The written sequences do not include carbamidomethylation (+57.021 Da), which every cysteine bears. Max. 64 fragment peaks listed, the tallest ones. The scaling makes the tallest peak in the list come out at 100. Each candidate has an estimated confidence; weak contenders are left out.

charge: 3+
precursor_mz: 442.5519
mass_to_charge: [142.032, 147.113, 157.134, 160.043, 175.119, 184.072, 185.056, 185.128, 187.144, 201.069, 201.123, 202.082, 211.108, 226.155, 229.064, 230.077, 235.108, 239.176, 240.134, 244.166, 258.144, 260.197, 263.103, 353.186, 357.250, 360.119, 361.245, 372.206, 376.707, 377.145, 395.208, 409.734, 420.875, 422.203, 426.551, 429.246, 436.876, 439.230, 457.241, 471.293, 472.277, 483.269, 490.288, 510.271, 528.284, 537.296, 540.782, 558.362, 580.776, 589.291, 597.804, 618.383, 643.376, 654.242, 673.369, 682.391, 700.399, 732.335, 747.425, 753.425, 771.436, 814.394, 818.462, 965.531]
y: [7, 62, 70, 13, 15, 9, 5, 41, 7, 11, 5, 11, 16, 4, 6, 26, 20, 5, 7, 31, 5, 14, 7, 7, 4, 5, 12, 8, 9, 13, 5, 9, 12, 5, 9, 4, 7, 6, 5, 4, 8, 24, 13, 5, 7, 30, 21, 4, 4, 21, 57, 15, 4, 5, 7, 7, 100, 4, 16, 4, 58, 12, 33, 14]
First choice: MNDFAEKETLK (confidence 99%)
Precursor mass error: +0.4 ppm
Intensity explained: 35%
Cleavages seen: 10 of 10
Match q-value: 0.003
Species: Homo sapiens
Neutral mass: 1324.634 Da
Interpreted peaks: y1+ = 147.11, b2-NH3+ = 229.06, y2+ = 260.20, y3+ = 361.25, int. NDF = 377.15, y7++ = 409.73, parent-NH3+++ = 436.88, y4-H2O+ = 472.28, y8++ = 483.27, y4+ = 490.29, y9++ = 540.78, y10-NH3++ = 589.29, y10++ = 597.80, y5+ = 618.38, y6+ = 747.43, y7+ = 818.46, y8+ = 965.53

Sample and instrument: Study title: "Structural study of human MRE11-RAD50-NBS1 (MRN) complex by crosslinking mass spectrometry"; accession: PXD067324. The sample was taken from Homo sapiens. The sample: material: purified recombinant MRN complex with ATM and DNA; strain: Expi293F (expression host); treatment: BS3 crosslinking with 80 bp dsDNA, ATP and ATM; extract: in-gel trypsin digest. Digest: trypsin. Data were collected on Orbitrap Exploris 480. Multiply charged fragments may be listed at their singly charged m/z, since the data were charge-deconvoluted.